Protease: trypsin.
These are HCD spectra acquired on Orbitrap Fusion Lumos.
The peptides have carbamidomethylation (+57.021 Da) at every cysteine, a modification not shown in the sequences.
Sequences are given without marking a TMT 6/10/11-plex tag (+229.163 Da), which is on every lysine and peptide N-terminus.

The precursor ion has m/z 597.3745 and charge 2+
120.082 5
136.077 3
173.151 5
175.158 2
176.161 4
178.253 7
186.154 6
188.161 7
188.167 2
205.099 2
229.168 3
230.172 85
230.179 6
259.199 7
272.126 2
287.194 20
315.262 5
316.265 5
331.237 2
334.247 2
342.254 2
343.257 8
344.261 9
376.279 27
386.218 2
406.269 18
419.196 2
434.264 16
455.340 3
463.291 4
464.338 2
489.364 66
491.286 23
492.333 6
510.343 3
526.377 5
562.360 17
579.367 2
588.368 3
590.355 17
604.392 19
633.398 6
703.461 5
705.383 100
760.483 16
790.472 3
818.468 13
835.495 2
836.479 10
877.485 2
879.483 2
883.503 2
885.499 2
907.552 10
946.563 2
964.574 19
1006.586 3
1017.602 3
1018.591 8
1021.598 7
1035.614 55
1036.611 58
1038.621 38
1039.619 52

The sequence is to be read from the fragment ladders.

Converting the precursor at m/z 597.3745 (2+) to neutral mass gives 1192.734 Da.

The y series goes from the C-terminus, and its starting value is water plus a proton (19.018):
y1 376.279: +357.261 = K(+229.16)
y2 489.364: +113.085 = L/I
y3 604.392: +115.028 = D
y4 703.461: +99.069 = V
y5 760.483: +57.022 = G
y6 907.552: +147.069 = F
MH+ - last y ion: 286.19 = G with the terminal +229.16

b-ion ladder, read starting at the N-terminus, from a single proton (1.007):
b1 287.194: +286.187 = G with the terminal +229.16
b2 434.264: +147.070 = F
b3 491.286: +57.022 = G
b4 590.355: +99.069 = V
b5 705.383: +115.028 = D
b6 818.468: +113.085 = L/I
The whole peptide (MH+ - H2O) lies 357.26 above the last b ion, matching K(+229.16)

So the match is GFGVDLK, and its mass works out to 1192.722 Da. The steps do not tell L from I, so the letters chosen there are not shown by the ladders.

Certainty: 0.99
Marked peaks: [(120.08, "immonium F"), (205.10, "internal-FG"), (230.17, "tag ion"), (259.20, "a1"), (272.13, "internal-GVD"), (287.19, "b1"), (376.28, "y1"), (406.27, "a2"), (419.20, "internal-FGVD"), (434.26, "b2"), (463.29, "a3"), (489.36, "y2"), (491.29, "b3"), (562.36, "a4"), (588.37, "p-H2O++"), (590.36, "b4"), (604.39, "y3"), (703.46, "y4"), (705.38, "b5"), (760.48, "y5"), (790.47, "a6"), (818.47, "b6"), (907.55, "y6")]